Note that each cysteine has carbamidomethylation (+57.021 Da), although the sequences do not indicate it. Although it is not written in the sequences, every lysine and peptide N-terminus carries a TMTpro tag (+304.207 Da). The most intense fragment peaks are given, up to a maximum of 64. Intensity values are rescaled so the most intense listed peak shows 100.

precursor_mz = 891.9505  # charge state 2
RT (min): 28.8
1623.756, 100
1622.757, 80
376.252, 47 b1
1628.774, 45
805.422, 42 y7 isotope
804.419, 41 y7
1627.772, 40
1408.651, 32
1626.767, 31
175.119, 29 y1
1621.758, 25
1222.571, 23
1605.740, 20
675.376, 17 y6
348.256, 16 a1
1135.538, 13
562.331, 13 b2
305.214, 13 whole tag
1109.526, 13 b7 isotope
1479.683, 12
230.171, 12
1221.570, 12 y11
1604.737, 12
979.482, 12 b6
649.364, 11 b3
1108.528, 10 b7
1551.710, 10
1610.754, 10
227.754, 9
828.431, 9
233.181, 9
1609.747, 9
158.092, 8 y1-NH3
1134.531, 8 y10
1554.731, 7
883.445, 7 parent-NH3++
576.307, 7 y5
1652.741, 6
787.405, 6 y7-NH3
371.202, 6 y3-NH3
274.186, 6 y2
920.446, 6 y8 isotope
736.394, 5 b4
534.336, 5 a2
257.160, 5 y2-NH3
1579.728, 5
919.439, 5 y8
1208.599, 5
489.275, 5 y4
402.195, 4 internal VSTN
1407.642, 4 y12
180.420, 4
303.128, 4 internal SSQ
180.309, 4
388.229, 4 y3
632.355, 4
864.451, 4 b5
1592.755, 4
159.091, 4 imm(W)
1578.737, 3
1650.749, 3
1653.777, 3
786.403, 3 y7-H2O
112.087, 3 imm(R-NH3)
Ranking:
1) AWSSQDEVSTNVR, 99%
Modifications: only the fixed ones
Formula: C69[13C]7H120N20[15N]2O27
Precursor mass error: -0.2 ppm
Share of listed intensity explained: 41%
Bonds covered: 12 of 12
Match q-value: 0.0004
Protein: Pleckstrin homology domain-containing family G member 3 (PLEKHG3, A1L390)
Location: 430-442
Species: Homo sapiens
Order not shown by the fragments: none

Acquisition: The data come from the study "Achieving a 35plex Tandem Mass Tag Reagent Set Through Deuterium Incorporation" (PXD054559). The biological source of the sample is Homo sapiens. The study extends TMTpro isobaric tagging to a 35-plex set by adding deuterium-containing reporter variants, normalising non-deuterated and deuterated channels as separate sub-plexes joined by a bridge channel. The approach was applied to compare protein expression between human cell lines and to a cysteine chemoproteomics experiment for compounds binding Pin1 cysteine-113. Recorded for this sample: material: cells. Proteins were digested with trypsin. Dissociation method: HCD.